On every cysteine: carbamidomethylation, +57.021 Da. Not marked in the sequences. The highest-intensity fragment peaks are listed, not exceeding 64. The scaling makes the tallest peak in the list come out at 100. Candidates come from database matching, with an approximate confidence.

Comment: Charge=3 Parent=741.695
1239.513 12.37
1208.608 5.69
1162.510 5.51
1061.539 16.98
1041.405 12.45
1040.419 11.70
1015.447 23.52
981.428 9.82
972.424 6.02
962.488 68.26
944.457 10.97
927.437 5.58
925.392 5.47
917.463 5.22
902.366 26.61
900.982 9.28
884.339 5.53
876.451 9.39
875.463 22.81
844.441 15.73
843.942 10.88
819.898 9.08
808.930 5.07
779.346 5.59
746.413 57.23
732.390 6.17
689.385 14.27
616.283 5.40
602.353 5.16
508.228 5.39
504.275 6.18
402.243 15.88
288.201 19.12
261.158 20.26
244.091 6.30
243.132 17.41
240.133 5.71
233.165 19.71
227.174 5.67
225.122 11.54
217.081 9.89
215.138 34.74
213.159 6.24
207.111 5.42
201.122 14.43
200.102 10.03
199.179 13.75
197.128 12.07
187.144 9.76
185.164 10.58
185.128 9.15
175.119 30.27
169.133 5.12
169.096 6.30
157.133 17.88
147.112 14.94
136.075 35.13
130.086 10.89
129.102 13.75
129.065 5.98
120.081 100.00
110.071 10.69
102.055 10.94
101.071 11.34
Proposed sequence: SCGTNPDGIIFVSEGSTVNLR - near certain
Modifications: only the fixed ones; Molecular formula: C93H151N27O34S; Explained intensity: 58%; From protein: Metal transporter CNNM4 (CNNM4, Q6P4Q7); Protein positions: 57-77; Measured neutral mass: 2222.063 Da; Order not shown by the fragments: S1-I9, T17-V18
Explained peaks:
102.06 immonium E
120.08 immonium F
175.12 y1
199.18 internal II-CO
201.12 internal TV
217.08 internal SE
227.17 internal II
233.17 internal IF-CO
261.16 internal IF
288.20 y2
402.24 y3
602.35 y5
689.39 y6
746.41 y7
843.94 y16-NH3(2+)
844.44 y16-NH3(2+) isotope
875.46 y8
884.34 b9-H2O
902.37 b9
944.46 y9-H2O
962.49 y9
1015.45 b10
1061.54 y10
1162.51 b11
1208.61 y11

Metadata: Species: Homo sapiens. Recorded for this sample: material: colorectal tissue, microdissected cells (FFPE); clinical group: cancer. The peptides come from proteins digested with trypsin. Fragmented using HCD.